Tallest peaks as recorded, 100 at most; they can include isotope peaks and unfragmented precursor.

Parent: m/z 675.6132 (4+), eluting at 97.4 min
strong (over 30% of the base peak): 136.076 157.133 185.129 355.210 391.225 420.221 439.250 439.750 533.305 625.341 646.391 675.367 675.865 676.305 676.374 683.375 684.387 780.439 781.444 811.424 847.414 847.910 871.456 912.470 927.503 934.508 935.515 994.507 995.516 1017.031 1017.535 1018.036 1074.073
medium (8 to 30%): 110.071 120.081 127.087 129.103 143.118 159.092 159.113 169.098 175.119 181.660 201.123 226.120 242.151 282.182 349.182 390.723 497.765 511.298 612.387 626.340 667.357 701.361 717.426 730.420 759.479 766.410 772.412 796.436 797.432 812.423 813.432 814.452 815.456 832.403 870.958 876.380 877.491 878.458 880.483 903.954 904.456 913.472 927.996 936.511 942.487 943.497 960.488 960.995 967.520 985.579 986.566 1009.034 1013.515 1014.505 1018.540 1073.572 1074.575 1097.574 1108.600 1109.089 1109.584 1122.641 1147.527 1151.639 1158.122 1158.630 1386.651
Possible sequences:
- IAGSGPAILLIHGIGDNSTTWNGVHAK (prob. 0.99)
Modified residues: none | Molecular formula: C120H191N35O36 | Error: +1.7 ppm | Explained intensity: 38% | Backbone bonds with an ion: 14 of 26 | Protein match: Uncharacterized protein Rv2715 (Rv2715, P9WNH3) | Location: 33-59 | Taxon: Mycobacterium tuberculosis | Precursor neutral mass: 2698.424 Da
Peak annotations: imm H at 110.071, y1-H2O at 129.103, a2 at 157.133, imm W at 159.092, b2 at 185.129, y2-NH3 at 201.123, GPA internal at 226.120, b3 at 242.151, PAI internal at 282.182, y3 at 355.210, y5 at 511.298, y6 at 625.341, y6 M+1 at 626.340, y7 at 811.424, y7 M+1 at 812.423, y7 M+2 at 813.432, y16²⁺ at 847.414, y16²⁺ M+1 at 847.910, y17²⁺ at 903.954, y17²⁺ M+1 at 904.456, y8 at 912.470, y8 M+1 at 913.472, y18²⁺ at 960.488, y18²⁺ M+1 at 960.995, y9-H2O at 995.516, y9 at 1013.515, y19²⁺ at 1017.031, y19²⁺ M+1 at 1017.535, y19²⁺ M+2 at 1018.036, y19²⁺ M+3 at 1018.540, y20²⁺ at 1073.572, y20²⁺ M+1 at 1074.073, y20²⁺ M+2 at 1074.575, y13 at 1386.651
Probable second peptide in the scan: GLTPASDYNIDYAILASSR/3 at m/z 676.34, with y1 at 175.119, y3 at 349.182, y4 at 420.221, y5 at 533.305, y6 at 646.391, y7 at 717.426, y8 at 880.483, y10 at 1108.600, b11 at 1147.527

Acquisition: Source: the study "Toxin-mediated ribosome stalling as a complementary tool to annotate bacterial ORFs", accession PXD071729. Organism(s): Mycobacterium tuberculosis H37Rv. The protease used was trypsin. Acquisition instrument: Orbitrap Eclipse.